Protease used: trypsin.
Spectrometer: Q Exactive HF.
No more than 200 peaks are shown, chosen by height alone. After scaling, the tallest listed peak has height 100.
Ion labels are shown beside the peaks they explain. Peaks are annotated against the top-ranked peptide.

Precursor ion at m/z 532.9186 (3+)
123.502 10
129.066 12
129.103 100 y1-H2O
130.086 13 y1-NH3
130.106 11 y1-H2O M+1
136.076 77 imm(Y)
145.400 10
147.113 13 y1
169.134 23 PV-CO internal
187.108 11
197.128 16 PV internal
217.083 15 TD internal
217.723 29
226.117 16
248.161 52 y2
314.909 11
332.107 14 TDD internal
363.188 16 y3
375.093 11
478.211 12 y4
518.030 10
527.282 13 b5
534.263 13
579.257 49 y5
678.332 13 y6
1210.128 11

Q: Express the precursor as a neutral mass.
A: With 1.00728 as the proton mass, (m/z − 1.00728) × 3 = 1595.734 Da.

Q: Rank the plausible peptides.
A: SDKPVYGDGVTDDTK (confidence 99%)